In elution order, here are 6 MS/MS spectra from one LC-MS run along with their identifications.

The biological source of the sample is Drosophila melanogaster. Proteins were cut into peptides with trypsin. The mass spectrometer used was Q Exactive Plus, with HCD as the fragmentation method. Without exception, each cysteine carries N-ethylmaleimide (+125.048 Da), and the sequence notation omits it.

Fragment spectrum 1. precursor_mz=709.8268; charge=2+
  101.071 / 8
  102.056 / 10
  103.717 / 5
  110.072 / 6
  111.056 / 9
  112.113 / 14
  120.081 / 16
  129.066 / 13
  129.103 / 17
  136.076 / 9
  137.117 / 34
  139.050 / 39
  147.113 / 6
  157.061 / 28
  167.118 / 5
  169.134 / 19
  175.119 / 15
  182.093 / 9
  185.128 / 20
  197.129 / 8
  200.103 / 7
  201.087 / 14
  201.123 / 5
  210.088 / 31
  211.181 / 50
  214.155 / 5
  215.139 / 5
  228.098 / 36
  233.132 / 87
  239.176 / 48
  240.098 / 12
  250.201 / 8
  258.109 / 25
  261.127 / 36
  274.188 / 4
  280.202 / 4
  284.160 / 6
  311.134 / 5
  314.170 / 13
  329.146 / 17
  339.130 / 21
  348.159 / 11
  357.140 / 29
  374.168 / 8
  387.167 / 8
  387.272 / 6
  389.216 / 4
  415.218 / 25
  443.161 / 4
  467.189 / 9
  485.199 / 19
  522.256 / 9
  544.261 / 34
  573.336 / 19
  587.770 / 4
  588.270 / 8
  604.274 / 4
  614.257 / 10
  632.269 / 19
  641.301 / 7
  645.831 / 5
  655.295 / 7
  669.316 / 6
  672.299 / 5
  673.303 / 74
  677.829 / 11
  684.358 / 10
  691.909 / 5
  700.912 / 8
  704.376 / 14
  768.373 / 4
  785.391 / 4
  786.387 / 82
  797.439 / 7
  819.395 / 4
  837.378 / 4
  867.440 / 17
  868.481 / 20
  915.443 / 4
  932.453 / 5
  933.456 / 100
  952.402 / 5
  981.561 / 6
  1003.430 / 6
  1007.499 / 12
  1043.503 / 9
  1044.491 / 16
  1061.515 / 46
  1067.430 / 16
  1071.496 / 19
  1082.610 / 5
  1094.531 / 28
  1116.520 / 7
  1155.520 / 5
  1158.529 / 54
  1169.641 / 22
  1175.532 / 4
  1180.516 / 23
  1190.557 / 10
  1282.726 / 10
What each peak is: 175.119: y1 +R; 274.188: y2 +V; 387.272: y3 +L; 573.336: y5 +GE; 704.376: y6 +M; 867.440: y7 +Y; 1071.496: y9 +GM[+15.9949]; 1158.529: y10 +S; 261.127: b2 +M[+15.9949]I; 348.159: b3 +S; 1007.499: y9-64; 1094.531: y10-64; 197.129: b2-64; 284.160: b3-64; 387.167: b4-18; 233.132: a2; 677.829: precursor-64^2; 102.056: imm(E); 136.076: imm(Y)
Top hit: M[+15.9949]ISGM[+15.9949]YMGELVR, 99%
Order not shown by the fragments: M1-I2, G4-M5, G8-E9

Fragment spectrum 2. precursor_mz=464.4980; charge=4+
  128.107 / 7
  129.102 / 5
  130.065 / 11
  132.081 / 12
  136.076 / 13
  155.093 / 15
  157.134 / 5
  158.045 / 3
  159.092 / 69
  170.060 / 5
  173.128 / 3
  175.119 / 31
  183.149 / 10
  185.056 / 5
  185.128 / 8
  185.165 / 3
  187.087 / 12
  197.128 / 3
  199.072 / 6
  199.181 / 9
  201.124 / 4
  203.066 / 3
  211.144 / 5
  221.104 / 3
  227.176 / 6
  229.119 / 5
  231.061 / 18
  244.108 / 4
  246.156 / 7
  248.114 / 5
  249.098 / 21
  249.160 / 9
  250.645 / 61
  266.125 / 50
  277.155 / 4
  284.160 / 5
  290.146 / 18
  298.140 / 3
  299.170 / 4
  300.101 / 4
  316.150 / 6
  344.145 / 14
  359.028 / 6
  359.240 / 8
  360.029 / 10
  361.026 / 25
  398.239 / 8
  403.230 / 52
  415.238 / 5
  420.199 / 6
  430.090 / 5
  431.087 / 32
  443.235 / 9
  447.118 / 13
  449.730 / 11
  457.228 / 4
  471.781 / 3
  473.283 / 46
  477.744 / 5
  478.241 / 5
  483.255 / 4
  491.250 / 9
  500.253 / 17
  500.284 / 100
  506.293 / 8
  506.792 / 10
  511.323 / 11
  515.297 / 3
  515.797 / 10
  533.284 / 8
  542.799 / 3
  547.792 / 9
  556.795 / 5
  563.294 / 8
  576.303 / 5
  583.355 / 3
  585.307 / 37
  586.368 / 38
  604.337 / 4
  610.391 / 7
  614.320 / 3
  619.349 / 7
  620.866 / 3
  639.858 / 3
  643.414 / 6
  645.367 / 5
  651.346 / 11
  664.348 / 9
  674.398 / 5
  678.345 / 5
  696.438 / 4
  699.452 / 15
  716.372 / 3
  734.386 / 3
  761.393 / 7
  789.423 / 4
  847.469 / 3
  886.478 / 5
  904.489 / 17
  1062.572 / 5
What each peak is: 175.119: y1 +R; 290.146: y2 +D; 403.230: y3 +L; 500.284: y4 +P; 250.645: y4^2; 547.792: y9^2; 266.125: b2 +HQ; 420.199: b4 +PG; 533.284: b5 +L; 761.393: b7 +VE; 449.730: b8^2 +H; 500.253: b9^2 +T; 556.795: b10^2 +I; 585.307: b11^2 +G; 678.345: b12^2 +W; 483.255: y4-17; 248.114: b2-18; 249.098: b2-17; 491.250: b9-18^2; 576.303: b11-18^2; 183.149: internal PL-28; 201.124: internal VE-28; 211.144: internal PL; 229.119: internal VE; 244.108: internal GW; 159.092: imm(W)
Top hit: HQPGLVEHTIGWPLDR, 99%
Order not shown by the fragments: H1-Q2, P3-G4, V6-E7

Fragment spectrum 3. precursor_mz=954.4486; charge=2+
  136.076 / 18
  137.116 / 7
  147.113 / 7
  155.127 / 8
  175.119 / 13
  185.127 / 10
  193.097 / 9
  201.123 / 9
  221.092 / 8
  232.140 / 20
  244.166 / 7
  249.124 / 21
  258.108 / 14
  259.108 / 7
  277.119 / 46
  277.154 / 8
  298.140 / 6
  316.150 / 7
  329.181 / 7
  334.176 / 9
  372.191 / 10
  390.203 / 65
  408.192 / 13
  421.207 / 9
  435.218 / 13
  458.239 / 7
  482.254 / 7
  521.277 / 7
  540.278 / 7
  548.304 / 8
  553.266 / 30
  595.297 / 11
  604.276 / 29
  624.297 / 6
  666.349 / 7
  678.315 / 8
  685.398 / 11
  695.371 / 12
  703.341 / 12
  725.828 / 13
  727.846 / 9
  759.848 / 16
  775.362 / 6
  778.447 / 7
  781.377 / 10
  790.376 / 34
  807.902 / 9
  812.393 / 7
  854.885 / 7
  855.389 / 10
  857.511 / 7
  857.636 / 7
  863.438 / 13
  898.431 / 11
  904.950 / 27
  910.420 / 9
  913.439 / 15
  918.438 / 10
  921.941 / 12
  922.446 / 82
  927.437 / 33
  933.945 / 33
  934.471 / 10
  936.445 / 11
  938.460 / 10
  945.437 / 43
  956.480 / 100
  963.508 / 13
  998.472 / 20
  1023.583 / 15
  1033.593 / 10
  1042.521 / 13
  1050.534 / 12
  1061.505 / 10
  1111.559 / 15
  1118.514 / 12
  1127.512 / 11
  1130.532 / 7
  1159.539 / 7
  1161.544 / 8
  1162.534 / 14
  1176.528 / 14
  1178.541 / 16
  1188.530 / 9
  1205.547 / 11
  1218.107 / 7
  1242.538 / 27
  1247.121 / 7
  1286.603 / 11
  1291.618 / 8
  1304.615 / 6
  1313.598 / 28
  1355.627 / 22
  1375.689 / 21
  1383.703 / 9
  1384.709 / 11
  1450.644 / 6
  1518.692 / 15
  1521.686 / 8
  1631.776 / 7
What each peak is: 175.119: y1 +R; 232.140: y2 +G; 898.431: y7; 1061.505: y8 +Y; 1176.528: y9 +D; 1313.598: y10 +H; 1450.644: y11 +H; 725.828: y11^2; 1521.686: y12 +A; 201.123: b2 +SL; 458.239: b4 +WA; 595.297: b5 +H; 1286.603: b10; 604.276: y5-18; 945.437: precursor-18^2; 136.076: imm(Y)
Top hit: SLWAHHDYYLQFDGR, 99%
Order not shown by the fragments: S1-L2, Y9-L10, Q11-D13

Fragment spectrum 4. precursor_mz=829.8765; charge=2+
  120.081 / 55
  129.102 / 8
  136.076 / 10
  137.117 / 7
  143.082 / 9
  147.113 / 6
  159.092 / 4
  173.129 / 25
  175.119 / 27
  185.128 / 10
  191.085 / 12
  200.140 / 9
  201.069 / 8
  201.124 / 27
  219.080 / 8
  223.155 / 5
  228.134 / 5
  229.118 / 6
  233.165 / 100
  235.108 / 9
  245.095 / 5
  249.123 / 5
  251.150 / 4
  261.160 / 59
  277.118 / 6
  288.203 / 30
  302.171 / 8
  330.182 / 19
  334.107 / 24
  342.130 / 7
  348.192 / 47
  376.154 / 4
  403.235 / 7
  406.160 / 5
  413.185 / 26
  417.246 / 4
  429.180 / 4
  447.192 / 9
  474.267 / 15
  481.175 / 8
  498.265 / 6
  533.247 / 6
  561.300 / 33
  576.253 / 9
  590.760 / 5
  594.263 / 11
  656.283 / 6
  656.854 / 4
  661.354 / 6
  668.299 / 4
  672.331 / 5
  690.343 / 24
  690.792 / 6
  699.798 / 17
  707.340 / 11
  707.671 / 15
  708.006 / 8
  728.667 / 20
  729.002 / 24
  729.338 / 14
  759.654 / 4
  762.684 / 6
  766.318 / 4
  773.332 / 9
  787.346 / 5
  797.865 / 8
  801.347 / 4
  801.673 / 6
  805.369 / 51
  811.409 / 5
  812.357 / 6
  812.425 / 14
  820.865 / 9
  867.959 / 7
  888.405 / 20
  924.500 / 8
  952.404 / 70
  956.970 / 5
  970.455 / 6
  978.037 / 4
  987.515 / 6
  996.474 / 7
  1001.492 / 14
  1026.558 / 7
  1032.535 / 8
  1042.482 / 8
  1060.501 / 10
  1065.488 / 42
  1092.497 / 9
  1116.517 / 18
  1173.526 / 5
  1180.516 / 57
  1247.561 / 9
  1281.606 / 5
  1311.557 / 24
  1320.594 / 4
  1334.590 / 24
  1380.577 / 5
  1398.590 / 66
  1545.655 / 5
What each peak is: 175.119: y1 +R; 288.203: y2 +I; 417.246: y3 +E; 474.267: y4 +G; 561.300: y5 +S; 690.343: y6 +E; 805.369: y7 +D; 952.404: y8 +M[+15.9949]; 1065.488: y9 +L; 533.247: y9^2; 1180.516: y10 +D; 590.760: y10^2; 1311.557: y11 +M; 656.283: y11^2; 1398.590: y12 +S; 699.798: y12^2; 1545.655: y13 +F; 773.332: y13^2; 261.160: b2 +LF; 348.192: b3 +S; 594.263: b5 +MD; 707.340: b6 +L; 672.331: y6-18; 888.405: y8-64; 1001.492: y9-64; 1116.517: y10-64; 1247.561: y11-64; 1334.590: y12-64; 1380.577: y12-18; 690.792: y12-18^2; 330.182: b3-18; 576.253: b5-18; 233.165: a2; 820.865: precursor-18^2; 191.085: internal SM-28; 201.069: internal SM-18; 201.124: internal DL-28; 219.080: internal SM; 229.118: internal DL; 235.108: internal FS; 334.107: internal SMD; 376.154: internal DLM[+15.9949]; 447.192: internal SMDL; 481.175: internal FSMD; 120.081: imm(F)
Top hit: LFSMDLM[+15.9949]DESGEIR, 99%
Order not shown by the fragments: none

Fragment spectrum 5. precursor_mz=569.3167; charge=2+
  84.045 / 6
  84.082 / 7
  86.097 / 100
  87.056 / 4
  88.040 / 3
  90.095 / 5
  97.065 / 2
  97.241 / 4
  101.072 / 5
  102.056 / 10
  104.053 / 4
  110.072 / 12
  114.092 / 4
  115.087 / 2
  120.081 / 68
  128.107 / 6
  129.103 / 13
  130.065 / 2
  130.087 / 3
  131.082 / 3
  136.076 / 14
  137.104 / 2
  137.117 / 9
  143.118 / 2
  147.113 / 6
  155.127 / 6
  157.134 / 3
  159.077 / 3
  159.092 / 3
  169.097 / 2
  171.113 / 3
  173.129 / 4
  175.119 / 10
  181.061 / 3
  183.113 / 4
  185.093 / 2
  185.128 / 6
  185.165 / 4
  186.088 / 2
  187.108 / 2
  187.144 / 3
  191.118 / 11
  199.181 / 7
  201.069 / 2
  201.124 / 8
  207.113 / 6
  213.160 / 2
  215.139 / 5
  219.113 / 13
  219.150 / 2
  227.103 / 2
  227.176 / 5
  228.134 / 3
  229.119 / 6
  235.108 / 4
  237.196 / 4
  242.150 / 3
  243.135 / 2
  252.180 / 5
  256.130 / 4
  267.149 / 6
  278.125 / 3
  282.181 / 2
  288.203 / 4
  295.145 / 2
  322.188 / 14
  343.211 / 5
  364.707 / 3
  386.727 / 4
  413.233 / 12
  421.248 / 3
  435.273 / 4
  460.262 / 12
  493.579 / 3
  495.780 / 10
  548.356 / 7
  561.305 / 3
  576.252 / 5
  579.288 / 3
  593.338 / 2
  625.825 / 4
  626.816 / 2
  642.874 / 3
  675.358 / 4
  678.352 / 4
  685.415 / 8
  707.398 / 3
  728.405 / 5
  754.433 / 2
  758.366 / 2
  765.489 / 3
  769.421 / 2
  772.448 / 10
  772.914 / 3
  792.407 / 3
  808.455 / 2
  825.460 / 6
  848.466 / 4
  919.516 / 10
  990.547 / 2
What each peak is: 175.119: y1 +R; 288.203: y2 +L; 435.273: y3 +F; 548.356: y4 +L; 685.415: y5 +H; 343.211: y5^2; 772.448: y6 +S; 386.727: y6^2; 919.516: y7 +F; 460.262: y7^2; 990.547: y8 +A; 495.780: y8^2; 219.113: b2 +FA; 754.433: y6-18; 191.118: a2; 207.113: internal FS-28; 235.108: internal FS; 86.097: imm(L/I); 110.072: imm(H); 120.081: imm(F)
Top hit: FAFSHLFLR, 99%
Order not shown by the fragments: none

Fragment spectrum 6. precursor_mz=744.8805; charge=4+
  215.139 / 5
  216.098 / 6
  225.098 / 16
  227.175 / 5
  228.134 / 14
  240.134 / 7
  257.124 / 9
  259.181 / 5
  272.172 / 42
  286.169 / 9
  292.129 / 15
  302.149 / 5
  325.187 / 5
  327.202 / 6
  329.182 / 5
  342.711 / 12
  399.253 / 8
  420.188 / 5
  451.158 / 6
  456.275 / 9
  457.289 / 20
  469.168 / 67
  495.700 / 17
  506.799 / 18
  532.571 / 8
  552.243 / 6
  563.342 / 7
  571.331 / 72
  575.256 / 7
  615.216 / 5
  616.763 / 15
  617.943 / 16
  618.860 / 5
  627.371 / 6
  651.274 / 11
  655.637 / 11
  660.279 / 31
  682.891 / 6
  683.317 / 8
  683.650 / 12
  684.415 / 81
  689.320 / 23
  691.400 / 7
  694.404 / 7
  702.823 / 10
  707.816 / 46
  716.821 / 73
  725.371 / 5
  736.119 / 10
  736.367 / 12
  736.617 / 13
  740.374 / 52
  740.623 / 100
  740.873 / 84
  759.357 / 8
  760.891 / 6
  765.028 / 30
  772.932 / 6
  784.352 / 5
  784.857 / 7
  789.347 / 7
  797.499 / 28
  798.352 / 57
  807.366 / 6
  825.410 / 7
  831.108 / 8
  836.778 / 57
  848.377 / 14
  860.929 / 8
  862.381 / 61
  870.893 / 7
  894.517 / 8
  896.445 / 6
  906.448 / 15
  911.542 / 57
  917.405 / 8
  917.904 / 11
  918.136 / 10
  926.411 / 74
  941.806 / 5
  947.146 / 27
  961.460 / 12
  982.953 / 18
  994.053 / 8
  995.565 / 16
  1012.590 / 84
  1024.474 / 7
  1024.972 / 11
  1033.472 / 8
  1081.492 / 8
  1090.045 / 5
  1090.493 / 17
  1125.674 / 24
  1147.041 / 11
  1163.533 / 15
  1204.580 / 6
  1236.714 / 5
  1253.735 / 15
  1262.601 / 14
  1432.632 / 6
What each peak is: 272.172: y2 +PR; 457.289: y4 +GK; 571.331: y5 +N; 286.169: y5^2; 684.415: y6 +I; 342.711: y6^2; 797.499: y7 +L; 399.253: y7^2; 911.542: y8 +N; 456.275: y8^2; 1012.590: y9 +T; 506.799: y9^2; 1125.674: y10 +L; 563.342: y10^2; 1253.735: y11 +Q; 627.371: y11^2; 691.400: y12^2 +Q; 772.932: y13^2 +Y; 994.053: y17^2; 836.778: y21^3; 918.136: y23^3 +ED; 947.146: y24^3 +S; 225.098: b2 +HS; 469.168: b4 +ED; 495.700: b8^2; 552.243: b9^2 +I; 616.763: b10^2 +E; 660.279: b11^2 +S; 1432.632: b12 +L; 716.821: b12^2; 798.352: b13^2 +Y; 532.571: b13^3; 862.381: b14^2 +Q; 575.256: b14^3; 926.411: b15^2 +Q; 617.943: b15^3; 982.953: b16^2 +L; 655.637: b16^3; 1033.472: b17^2 +T; 689.320: b17^3; 1090.493: b18^2 +N; 1147.041: b19^2 +L; 765.028: b19^3; 894.517: y8-17; 995.565: y9-17; 1236.714: y11-17; 618.860: y11-17^2; 682.891: y12-17^2; 451.158: b4-18; 651.274: b11-18^2; 707.816: b12-18^2; 789.347: b13-18^2; 917.405: b15-18^2; 917.904: b15-17^2; 1024.474: b17-18^2; 1024.972: b17-17^2; 1081.492: b18-18^2; 740.374: precursor-18^4; 740.623: precursor-17^4; 215.139: internal LT; 216.098: internal TN; 227.175: internal LI; 228.134: internal NL; 257.124: internal QQ; 292.129: internal YQ; 329.182: internal LTN; 420.188: internal YQQ; 740.873: precursor-17^4 iso1
Top hit: HSEDYRSDIESLYQQLTNLINGKPR, 99%
Order not shown by the fragments: E3-D4, Y5-D8, G22-K23, P24-R25